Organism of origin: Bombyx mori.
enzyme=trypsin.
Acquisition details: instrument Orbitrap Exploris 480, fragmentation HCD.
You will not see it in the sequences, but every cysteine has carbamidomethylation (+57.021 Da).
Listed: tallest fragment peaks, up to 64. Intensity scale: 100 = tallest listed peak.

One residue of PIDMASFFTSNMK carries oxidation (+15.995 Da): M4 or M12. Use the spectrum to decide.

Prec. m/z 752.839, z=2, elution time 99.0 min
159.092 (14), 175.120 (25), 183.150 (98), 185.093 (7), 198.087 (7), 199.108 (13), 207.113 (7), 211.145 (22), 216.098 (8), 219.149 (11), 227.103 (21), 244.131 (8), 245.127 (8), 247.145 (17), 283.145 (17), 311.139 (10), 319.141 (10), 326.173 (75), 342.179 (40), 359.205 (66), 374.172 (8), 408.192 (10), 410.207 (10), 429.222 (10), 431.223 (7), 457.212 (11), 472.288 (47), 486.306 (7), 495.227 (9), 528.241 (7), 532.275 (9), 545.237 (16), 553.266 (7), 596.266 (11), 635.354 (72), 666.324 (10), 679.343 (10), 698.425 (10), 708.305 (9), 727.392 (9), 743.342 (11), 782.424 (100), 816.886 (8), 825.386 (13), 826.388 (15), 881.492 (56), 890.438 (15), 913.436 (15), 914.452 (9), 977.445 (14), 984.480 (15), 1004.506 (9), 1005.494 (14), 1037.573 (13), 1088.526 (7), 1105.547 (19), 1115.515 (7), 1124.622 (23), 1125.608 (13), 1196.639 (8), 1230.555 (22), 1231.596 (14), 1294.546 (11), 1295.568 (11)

Localized to M12: PIDMASFFTSNM(ox)K. ion(s): b4 at 457.212, y5 at 596.266 and y8 at 977.445 | fits: M12 | does not fit: M4.

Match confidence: probable, 90%
Matched peaks: {"183.150": "a2", "211.145": "b2", "326.173": "b3", "408.192": "y3", "431.223": "y4-CH4SO", "457.212": "b4", "495.227": "y4", "528.241": "b5", "532.275": "y5-CH4SO", "596.266": "y5", "679.343": "y6-CH4SO", "743.342": "y6", "977.445": "y8", "984.480": "y9-CH4SO", "1115.515": "y10-CH4SO", "1230.555": "y11-CH4SO", "1294.546": "y11"}